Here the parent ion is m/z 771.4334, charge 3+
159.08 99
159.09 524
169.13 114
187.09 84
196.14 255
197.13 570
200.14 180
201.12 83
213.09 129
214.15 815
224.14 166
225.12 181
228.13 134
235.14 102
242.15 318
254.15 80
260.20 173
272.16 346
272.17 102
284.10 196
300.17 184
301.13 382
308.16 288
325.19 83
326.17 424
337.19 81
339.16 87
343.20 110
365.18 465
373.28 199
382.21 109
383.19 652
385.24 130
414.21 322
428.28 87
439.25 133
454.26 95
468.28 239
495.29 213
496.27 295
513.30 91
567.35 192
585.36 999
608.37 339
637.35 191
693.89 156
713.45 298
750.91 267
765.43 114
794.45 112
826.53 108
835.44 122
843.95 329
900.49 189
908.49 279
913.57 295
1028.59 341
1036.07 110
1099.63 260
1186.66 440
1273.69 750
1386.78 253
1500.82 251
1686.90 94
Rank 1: QLTGLLWNLSSADSLKPDLLK
How sure: very strong, 99%
Alternatives: none
Theoretical neutral mass: 2311.2787 Da; Precursor mass error: -0.2 ppm; Bond coverage: 16 of 20; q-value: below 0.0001; Organism: Sparus aurata
Ion assignments: 260.20 (y2) | 373.28 (y3) | 585.36 (y5) | 713.45 (y6) | 826.53 (y7) | 913.57 (y8) | 1028.59 (y9) | 1099.63 (y10) | 1186.66 (y11) | 1273.69 (y12) | 637.35 (y12^2) | 1386.78 (y13) | 693.89 (y13^2) | 1500.82 (y14) | 750.91 (y14^2) | 1686.90 (y15) | 843.95 (y15^2) | 900.49 (y16^2) | 1036.07 (y19^2) | 242.15 (b2) | 343.20 (b3) | 513.30 (b5) | 567.35 (y5-18) | 835.44 (y15-17^2) | 224.14 (b2-18) | 225.12 (b2-17) | 325.19 (b3-18) | 326.17 (b3-17) | 382.21 (b4-18) | 383.19 (b4-17) | 495.29 (b5-18) | 496.27 (b5-17) | 608.37 (b6-18) | 794.45 (b7-18) | 908.49 (b8-18) | 214.15 (a2) | 765.43 (p-18^3) | 159.08 (int. TG) | 200.14 (int. NL-28) | 201.12 (int. LS) | 213.09 (int. PD) | 228.13 (int. NL) | 254.15 (int. LTG-18) | 272.16 (int. LTG) | 272.17 (int. LW-28) | 300.17 (int. LW) | 301.13 (int. WN) | 385.24 (int. LTGL) | 414.21 (int. LWN) | 439.25 (int. PDLL) | 454.26 (int. LKPD) | 159.09 (imm(W))

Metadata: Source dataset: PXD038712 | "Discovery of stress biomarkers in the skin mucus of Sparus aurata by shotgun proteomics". Sample source (organism): Sparus aurata. Recorded for this sample: material: skin mucus; treatment: hypoxia. Protease: trypsin. Instrument | Q Exactive.